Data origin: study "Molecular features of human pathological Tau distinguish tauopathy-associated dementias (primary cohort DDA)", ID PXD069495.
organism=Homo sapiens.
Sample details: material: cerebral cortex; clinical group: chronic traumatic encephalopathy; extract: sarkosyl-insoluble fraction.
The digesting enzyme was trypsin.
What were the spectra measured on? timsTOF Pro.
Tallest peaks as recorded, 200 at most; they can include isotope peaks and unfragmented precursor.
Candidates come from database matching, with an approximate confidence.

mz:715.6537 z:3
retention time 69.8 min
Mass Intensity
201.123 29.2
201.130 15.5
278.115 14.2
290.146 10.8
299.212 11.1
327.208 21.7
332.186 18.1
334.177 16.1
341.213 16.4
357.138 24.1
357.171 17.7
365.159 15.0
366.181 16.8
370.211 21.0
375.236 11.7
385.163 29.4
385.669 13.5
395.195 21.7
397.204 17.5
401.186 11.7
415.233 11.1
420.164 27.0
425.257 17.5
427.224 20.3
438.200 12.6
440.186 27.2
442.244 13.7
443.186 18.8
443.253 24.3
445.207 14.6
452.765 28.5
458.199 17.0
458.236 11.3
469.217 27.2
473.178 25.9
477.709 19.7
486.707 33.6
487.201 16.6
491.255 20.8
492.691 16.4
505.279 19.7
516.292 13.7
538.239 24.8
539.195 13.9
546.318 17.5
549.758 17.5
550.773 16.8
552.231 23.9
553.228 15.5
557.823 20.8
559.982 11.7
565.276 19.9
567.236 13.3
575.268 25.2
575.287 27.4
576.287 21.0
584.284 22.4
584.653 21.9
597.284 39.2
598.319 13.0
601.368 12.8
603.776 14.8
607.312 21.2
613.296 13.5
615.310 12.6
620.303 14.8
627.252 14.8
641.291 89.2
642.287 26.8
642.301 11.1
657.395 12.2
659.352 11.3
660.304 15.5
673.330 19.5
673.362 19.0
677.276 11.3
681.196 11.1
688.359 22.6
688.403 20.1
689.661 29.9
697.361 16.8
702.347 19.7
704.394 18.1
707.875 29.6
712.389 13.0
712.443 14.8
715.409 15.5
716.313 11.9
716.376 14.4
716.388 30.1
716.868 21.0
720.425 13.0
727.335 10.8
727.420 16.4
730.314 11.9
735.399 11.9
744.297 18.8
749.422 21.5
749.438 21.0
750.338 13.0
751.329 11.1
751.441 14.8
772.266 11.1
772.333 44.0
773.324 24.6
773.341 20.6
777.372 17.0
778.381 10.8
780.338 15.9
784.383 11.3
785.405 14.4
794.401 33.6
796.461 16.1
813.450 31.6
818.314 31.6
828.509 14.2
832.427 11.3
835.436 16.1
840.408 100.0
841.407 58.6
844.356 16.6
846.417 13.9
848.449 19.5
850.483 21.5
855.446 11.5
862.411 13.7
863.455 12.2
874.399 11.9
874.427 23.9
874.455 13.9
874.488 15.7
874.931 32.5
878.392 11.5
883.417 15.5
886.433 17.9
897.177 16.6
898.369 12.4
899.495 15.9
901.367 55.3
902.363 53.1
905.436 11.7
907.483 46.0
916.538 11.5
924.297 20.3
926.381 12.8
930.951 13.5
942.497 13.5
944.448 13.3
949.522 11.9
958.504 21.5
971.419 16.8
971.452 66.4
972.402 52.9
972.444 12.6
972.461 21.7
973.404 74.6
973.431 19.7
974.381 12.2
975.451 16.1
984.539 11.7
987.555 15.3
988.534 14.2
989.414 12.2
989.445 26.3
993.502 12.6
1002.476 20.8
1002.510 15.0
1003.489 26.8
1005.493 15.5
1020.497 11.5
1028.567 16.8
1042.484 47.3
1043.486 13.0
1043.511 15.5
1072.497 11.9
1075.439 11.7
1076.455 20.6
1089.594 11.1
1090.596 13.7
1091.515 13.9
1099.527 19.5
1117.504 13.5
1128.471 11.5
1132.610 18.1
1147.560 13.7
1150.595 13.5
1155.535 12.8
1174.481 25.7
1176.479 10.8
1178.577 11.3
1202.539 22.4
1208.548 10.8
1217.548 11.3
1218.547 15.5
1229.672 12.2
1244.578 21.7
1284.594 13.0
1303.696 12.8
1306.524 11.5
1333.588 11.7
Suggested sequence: SHSTDLMEAMAMGSVEASYK (confidence 0.90)
Molecular formula: C88H141N23O33S3
Calculated monoisotopic mass: 2143.9224 Da
Precursor error: +7.8 ppm
Intensity explained: 22%
Bonds covered: 9 of 19
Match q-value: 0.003
Protein match: Isoform M1 of Pyruvate kinase PKM (PKM, P14618-2)
Position in protein: 403-422
Taxon: Homo sapiens
Observed mass: 2143.939 Da
Peptide ends: one end was not made by the enzyme
Residues whose order the peaks leave open: S1-L6, G13-V15, E16-A17, S18-K20
Assigned peaks: [(290.146, "y5-H2O++"), (397.204, "y3"), (445.207, "int(LMEA)"), (477.709, "b9-H2O++"), (486.707, "b9++"), (552.231, "b10++"), (597.284, "y5"), (613.296, "a6"), (641.291, "b6"), (772.333, "b7"), (773.341, "b7 M+1"), (840.408, "y8"), (841.407, "y8 M+1"), (901.367, "b8"), (902.363, "b8 M+1"), (971.452, "y9"), (972.402, "b9"), (972.461, "y9 M+1"), (1042.484, "y10"), (1043.486, "y10 M+1"), (1155.535, "y11-H2O"), (1174.481, "b11"), (1244.578, "y12")]